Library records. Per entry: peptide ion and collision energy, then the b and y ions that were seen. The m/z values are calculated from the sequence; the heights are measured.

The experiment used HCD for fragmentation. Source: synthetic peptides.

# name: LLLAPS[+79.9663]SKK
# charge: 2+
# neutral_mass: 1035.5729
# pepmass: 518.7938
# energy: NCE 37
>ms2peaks
    m=923.496;h=20 y8
    m=810.412;h=150 y7
    m=697.328;h=110 y6
    m=626.291;h=130 y5
    m=529.238;h=30 y4
    m=362.240;h=180 y3
    m=340.259;h=140 b3
    m=313.649;h=40 y5²⁺
    m=275.208;h=60 y2
    m=227.175;h=1000 b2
    m=147.113;h=460 y1

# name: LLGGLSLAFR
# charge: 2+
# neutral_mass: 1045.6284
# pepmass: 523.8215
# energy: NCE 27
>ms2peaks
    m=933.552;h=80 y9
    m=820.468;h=1000 y8
    m=763.446;h=70 y7
    m=706.425;h=40 y6
    m=593.341;h=200 y5
    m=506.309;h=50 y4
    m=467.279;h=50 y9²⁺
    m=454.302;h=20 b5
    m=393.224;h=40 y3
    m=341.218;h=70 b4
    m=322.187;h=20 y2
    m=284.197;h=30 b3
    m=227.175;h=290 b2
    m=175.119;h=10 y1

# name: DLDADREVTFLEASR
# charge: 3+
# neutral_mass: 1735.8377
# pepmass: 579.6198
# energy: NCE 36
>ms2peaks
    m=1162.537;h=80 b10
    m=1051.542;h=60 y9
    m=1015.469;h=130 b9
    m=922.499;h=60 y8
    m=914.421;h=80 b8
    m=823.431;h=250 y7
    m=815.353;h=200 b7
    m=754.871;h=1000 y13²⁺
    m=722.383;h=300 y6
    m=697.357;h=450 y12²⁺
    m=686.310;h=80 b6
    m=661.839;h=90 y11²⁺
    m=604.325;h=210 y10²⁺
    m=575.315;h=560 y5
    m=462.231;h=610 y4
    m=344.145;h=80 b3
    m=333.188;h=330 y3
    m=262.151;h=80 y2
    m=229.118;h=230 b2
    m=175.119;h=250 y1

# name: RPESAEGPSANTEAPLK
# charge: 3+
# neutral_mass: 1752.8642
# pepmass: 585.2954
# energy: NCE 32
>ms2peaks
    m=1096.502;h=30 b11
    m=1084.563;h=30 y11
    m=1027.542;h=50 y10
    m=982.459;h=110 b10
    m=930.489;h=230 y9
    m=911.422;h=160 b9
    m=843.457;h=190 y8
    m=772.420;h=410 y7
    m=727.337;h=1000 b7
    m=670.315;h=560 b6
    m=658.377;h=240 y6
    m=599.278;h=40 b12²⁺
    m=557.329;h=150 y5
    m=542.785;h=30 y11²⁺
    m=541.273;h=270 b5
    m=514.275;h=170 y10²⁺
    m=491.733;h=20 b10²⁺
    m=470.236;h=60 b4
    m=456.215;h=50 b9²⁺
    m=428.287;h=240 y4
    m=412.698;h=50 b8²⁺
    m=383.204;h=50 b3
    m=364.172;h=90 b7²⁺
    m=357.250;h=500 y3
    m=335.661;h=60 b6²⁺
    m=260.197;h=40 y2
    m=254.161;h=70 b2
    m=147.113;h=100 y1

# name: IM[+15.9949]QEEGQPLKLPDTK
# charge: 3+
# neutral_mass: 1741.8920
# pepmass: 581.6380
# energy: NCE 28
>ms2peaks
    m=1225.679;h=30 y11
    m=1170.582;h=40 b10
    m=1096.636;h=50 y10
    m=1042.487;h=40 b9
    m=929.403;h=10 b8
    m=911.556;h=450 y8
    m=832.351;h=110 b7
    m=815.411;h=430 y14²⁺
    m=814.503;h=40 y7
    m=748.377;h=100 b13²⁺
    m=741.894;h=770 y13²⁺
    m=704.292;h=30 b6
    m=701.419;h=160 y6
    m=677.864;h=280 y12²⁺
    m=647.271;h=60 b5
    m=642.337;h=60 b11²⁺
    m=613.343;h=170 y11²⁺
    m=585.795;h=40 b10²⁺
    m=573.324;h=170 y5
    m=548.822;h=100 y10²⁺
    m=518.228;h=70 b4
    m=460.240;h=310 y4
    m=456.282;h=280 y8²⁺
    m=389.185;h=70 b3
    m=363.187;h=20 y3
    m=351.213;h=20 y6²⁺
    m=261.127;h=360 b2
    m=248.160;h=1000 y2
    m=147.113;h=100 y1

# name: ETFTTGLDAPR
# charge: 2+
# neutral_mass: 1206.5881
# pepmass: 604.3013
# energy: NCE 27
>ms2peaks
    m=977.505;h=350 y9
    m=830.437;h=590 y8
    m=750.367;h=20 b7
    m=729.389;h=830 y7
    m=628.341;h=1000 y6
    m=571.320;h=160 y5
    m=539.780;h=10 y10²⁺
    m=489.256;h=50 y9²⁺
    m=479.214;h=40 b4
    m=458.236;h=300 y4
    m=415.722;h=20 y8²⁺
    m=378.166;h=40 b3
    m=365.198;h=40 y7²⁺
    m=343.209;h=290 y3
    m=272.172;h=180 y2
    m=231.098;h=160 b2
    m=175.119;h=70 y1

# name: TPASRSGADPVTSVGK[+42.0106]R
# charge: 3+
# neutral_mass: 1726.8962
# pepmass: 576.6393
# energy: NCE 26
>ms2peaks
    m=1039.517;h=110 b11
    m=940.448;h=50 b10
    m=885.515;h=170 y8
    m=843.396;h=440 b9
    m=813.932;h=70 y16²⁺
    m=788.462;h=70 y7
    m=765.405;h=230 y15²⁺
    m=729.887;h=80 y14²⁺
    m=728.369;h=30 b8
    m=689.394;h=1000 y6
    m=614.302;h=20 b13²⁺
    m=588.346;h=370 y5
    m=570.786;h=120 b12²⁺
    m=520.262;h=390 b11²⁺
    m=501.314;h=160 y4
    m=470.728;h=510 b10²⁺
    m=443.261;h=270 y8²⁺
    m=422.201;h=330 b9²⁺
    m=402.246;h=290 y3
    m=345.201;h=100 y6²⁺
    m=270.145;h=50 b3
    m=199.108;h=30 b2
    m=175.119;h=10 y1